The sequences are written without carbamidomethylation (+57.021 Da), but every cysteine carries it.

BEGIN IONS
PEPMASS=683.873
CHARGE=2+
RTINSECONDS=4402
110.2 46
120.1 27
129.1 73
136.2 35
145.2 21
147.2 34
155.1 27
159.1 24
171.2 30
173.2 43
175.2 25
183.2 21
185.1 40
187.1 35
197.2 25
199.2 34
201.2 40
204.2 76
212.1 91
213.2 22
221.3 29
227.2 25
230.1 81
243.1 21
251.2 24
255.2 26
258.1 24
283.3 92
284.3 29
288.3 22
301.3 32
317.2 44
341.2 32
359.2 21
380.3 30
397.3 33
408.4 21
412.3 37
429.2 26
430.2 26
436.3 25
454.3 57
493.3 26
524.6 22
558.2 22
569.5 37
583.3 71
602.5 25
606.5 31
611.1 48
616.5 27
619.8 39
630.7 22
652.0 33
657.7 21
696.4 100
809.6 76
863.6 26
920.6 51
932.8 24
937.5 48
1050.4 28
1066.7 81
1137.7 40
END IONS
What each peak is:
110.2: Imm-H
129.1: b2
147.2: y1
204.2: y2
212.1: b3-H2O
230.1: b3
283.3: b4-H2O
301.3: b4
317.2: y3
412.3: b5-H2O
430.2: b5
436.3: y4-H2O
454.3: y4
558.2: b6
569.5: y10²⁺
583.3: y5
619.8: y11²⁺
696.4: y6
809.6: y7
937.5: y8
1066.7: y9
1137.7: y10
First choice: GATAEQLLEHLGK
Confidence: 99%
Mods: none; Elemental formula: C59H99N17O20; Intensity explained: 51%; Precursor neutral mass: 1365.731 Da

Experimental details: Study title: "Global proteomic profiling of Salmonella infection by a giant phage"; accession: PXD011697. organism=Salmonella phage SPN3US. Sample conditions: material: cells; medium: M9CA medium with glucose. Proteins were subjected to digestion with trypsin. Instrument | Orbitrap Fusion Lumos. Fragment tolerance: 0.5 m/z.